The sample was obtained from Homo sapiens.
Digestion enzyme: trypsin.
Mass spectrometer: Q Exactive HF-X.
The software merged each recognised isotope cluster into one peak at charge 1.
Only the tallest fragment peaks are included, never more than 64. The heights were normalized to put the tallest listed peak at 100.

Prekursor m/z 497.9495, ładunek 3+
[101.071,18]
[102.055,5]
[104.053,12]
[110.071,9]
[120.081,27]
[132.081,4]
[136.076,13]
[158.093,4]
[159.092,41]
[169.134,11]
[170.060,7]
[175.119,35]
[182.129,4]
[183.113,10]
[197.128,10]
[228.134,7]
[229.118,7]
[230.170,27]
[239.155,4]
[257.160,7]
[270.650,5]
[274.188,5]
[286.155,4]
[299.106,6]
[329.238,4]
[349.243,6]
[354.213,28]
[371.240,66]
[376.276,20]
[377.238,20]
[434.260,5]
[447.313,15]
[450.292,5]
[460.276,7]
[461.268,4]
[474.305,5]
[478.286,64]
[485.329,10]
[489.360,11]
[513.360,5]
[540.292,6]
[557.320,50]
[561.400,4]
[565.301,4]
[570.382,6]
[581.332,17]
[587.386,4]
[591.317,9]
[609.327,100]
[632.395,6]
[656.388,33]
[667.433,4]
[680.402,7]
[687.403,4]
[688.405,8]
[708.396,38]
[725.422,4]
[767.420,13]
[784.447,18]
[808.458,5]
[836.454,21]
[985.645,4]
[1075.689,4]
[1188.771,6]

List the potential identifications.
[TMT6plex]-FTMVQVWPVR
Confidence: almost certain, 99%

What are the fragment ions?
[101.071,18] imm. Q
[102.055,5] ?
[104.053,12] imm. M
[110.071,9] ?
[120.081,27] imm. F
[132.081,4] ?
[136.076,13] ?
[158.093,4] y1-NH3
[159.092,41] imm. W
[169.134,11] internal PV-CO
[170.060,7] ?
[175.119,35] y1
[182.129,4] ?
[183.113,10] ?
[197.128,10] internal PV
[228.134,7] internal VQ
[229.118,7] ?
[230.170,27] tag ion
[239.155,4] ?
[257.160,7] y2-NH3
[270.650,5] y4-NH3++
[274.188,5] y2
[286.155,4] internal VW
[299.106,6] ?
[329.238,4] ?
[349.243,6] a1
[354.213,28] y3-NH3
[371.240,66] y3
[376.276,20] ?
[377.238,20] b1
[434.260,5] ?
[447.313,15] ?
[450.292,5] a2
[460.276,7] b2-H2O
[461.268,4] ?
[474.305,5] ?
[478.286,64] b2
[485.329,10] ?
[489.360,11] ?
[513.360,5] ?
[540.292,6] y4-NH3
[557.320,50] y4
[561.400,4] ?
[565.301,4] ?
[570.382,6] ?
[581.332,17] a3
[587.386,4] ?
[591.317,9] b3-H2O
[609.327,100] b3
[632.395,6] ?
[656.388,33] y5
[667.433,4] ?
[680.402,7] a4
[687.403,4] ?
[688.405,8] ?
[708.396,38] b4
[725.422,4] ?
[767.420,13] y6-NH3
[784.447,18] y6
[808.458,5] a5
[836.454,21] b5
[985.645,4] ?
[1075.689,4] ?
[1188.771,6] ?

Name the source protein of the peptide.
V-type proton ATPase catalytic subunit A (ATP6V1A, P38606), residues 203 to 212.

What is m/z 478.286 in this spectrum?
Assignment for m/z 478.286: b2, i.e. the first 2 residues (FT), charge 1+.